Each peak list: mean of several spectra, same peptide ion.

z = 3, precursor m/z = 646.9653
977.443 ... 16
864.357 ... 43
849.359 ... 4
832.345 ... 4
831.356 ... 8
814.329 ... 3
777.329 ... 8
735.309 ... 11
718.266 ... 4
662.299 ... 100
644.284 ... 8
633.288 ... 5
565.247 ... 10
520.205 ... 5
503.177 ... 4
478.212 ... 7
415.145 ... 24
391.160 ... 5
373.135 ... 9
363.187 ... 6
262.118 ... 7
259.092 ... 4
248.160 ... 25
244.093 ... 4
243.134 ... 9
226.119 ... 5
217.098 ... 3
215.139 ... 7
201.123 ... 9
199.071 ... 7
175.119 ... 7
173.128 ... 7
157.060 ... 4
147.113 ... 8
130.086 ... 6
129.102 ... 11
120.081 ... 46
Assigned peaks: 147.113 is y(1), 248.160 is y(2), 363.187 is y(3), 478.212 is y(4), 565.247 is y(5), 662.299 is y(6), 777.329 is y(7), 864.357 is y(8), 977.443 is y(9), 262.118 is b(2), 391.160 is b(3), 520.205 is b(4), 633.288 is b(5), 849.359 is b(7), 129.102 is y(1)-18, 130.086 is y(1)-17, 644.284 is y(6)-18, 503.177 is b(4)-17, 831.356 is b(7)-18, 173.128 is int(LS-28), 201.123 is int(LS), 215.139 is int(EL-28), 243.134 is int(EL), 244.093 is int(NE), 259.092 is int(EE), 373.135 is int(NEE), 415.145 is int(DPSD), 120.081 is imm(F), 832.345 is b(7)-18 isotope
Candidate: FNEELSEILSDPSDDTK
Certainty: secure
Runners-up: none
Modifications: none; Molecular formula: C82H127N19O35; Monoisotopic mass: 1937.8742 Da; Share of listed intensity explained: 90%; Bond coverage: 14 of 16; Protein match: Desmoplakin (DSP, P15924); Organism: Homo sapiens

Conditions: The sample was prepared from Homo sapiens. Precursor fragmentation: HCD.